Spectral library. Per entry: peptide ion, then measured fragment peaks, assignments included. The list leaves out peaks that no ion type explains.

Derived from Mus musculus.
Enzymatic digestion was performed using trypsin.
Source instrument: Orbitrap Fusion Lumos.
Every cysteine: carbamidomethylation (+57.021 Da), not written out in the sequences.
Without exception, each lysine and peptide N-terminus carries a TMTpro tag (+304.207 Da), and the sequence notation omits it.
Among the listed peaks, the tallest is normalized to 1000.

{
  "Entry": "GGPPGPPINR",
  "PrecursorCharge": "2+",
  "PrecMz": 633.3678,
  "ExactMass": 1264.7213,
  "peakList": {"670.383": [1000, "b(5)+"], "175.118": [475, "y(1)+"], "579.324": [451, "y(5)-NH3+"], "419.256": [424, "b(2)+"], "596.350": [338, "y(5)+"], "847.476": [298, "y(8)+"], "830.449": [297, "y(8)-NH3+"], "305.214": [234, "cleaved tag"], "362.235": [207, "b(1)+"], "904.497": [200, "y(9)+"], "750.423": [196, "y(7)+"], "252.133": [188, "int. GPP"], "733.397": [158, "y(7)-NH3+"], "272.135": [151, "y(2)-NH3+"], "422.239": [133, "int. PPIN"], "887.471": [124, "y(9)-NH3+"], "462.267": [107, "int. PGPPI"], "289.161": [95, "y(2)+"], "559.323": [91, "int. PPGPPI"], "308.196": [88, "int. PPI"], "158.092": [83, "y(1)-NH3+"], "636.345": [79, "y(6)-NH3+"], "499.298": [78, "y(4)+"], "516.309": [74, "b(3)+"], "653.371": [74, "y(6)+"]}
}
P(correct): 99%

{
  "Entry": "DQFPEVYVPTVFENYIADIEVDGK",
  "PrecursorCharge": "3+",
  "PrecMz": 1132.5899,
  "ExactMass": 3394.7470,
  "peakList": {"695.367": [1000, "b(3)+"], "921.461": [857, "b(5)+"], "1020.530": [821, "b(6)+"], "1183.592": [671, "b(7)+"], "1282.661": [461, "b(8)+"], "508.340": [424, "y(2)+"], "548.299": [345, "b(2)+"], "420.240": [258, "b(1)+"], "667.372": [249, "a(3)+"], "623.367": [246, "y(3)+"], "136.075": [221, "imm(Y)"], "851.477": [188, "y(5)+"], "280.165": [179, "int. VPT-H2O"], "722.435": [178, "y(4)+"], "181.096": [172, "int. PT-H2O"], "298.175": [151, "int. VPT"], "992.535": [150, "a(6)+"], "227.102": [140, "int. PE"], "1150.625": [135, "y(8)+"], "199.107": [112, "int. PT"], "277.115": [111, "int. FE"], "326.170": [101, "int. PEV"], "1155.597": [101, "a(7)+"], "1079.587": [96, "y(7)+"], "964.561": [96, "y(6)+"], "792.419": [89, "b(4)+"], "391.160": [86, "int. FEN"], "451.319": [86, "y(1)+"], "120.080": [81, "imm(F)"], "893.466": [77, "a(5)+"], "574.286": [71, "int. PTVFE"], "305.213": [69, "cleaved tag"], "554.223": [61, "int. FENY"], "1263.709": [59, "y(9)+"], "520.304": [51, "a(2)+"], "445.243": [48, "int. PTVF"], "489.232": [46, "int. PEVY"], "1254.663": [45, "a(8)+"], "171.112": [45, "int. PT-CO"], "244.092": [44, "int. EN"], "688.329": [44, "int. PTVFEN"], "300.155": [42, "int. IAD"], "407.155": [38, "int. ENY"], "201.123": [35, "int. TV"], "247.143": [34, "int. VF"], "833.467": [33, "y(5)-H2O+"], "391.196": [32, "int. NYI"], "1002.518": [31, "b(6)-H2O+"], "249.122": [24, "int. FE-CO"], "374.170": [23, "int. FPE"]}
}
P(correct): 99%

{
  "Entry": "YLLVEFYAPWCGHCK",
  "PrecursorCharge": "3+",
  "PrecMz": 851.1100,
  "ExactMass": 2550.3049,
  "peakList": {"451.319": [1000, "y(1)+"], "694.444": [489, "b(3)+"], "120.080": [417, "imm(F)"], "922.553": [414, "b(5)+"], "305.214": [388, "cleaved tag"], "159.091": [342, "imm(W)"], "581.360": [312, "b(2)+"], "136.075": [287, "imm(Y)"], "611.349": [248, "y(2)+"], "110.071": [236, "imm(H)"], "793.512": [185, "b(4)+"], "468.277": [170, "b(1)+"], "805.431": [83, "y(4)+"], "1069.625": [82, "b(6)+"], "624.799": [66, "y(7)++"], "965.462": [65, "y(5)+"]}
}
P(correct): 99%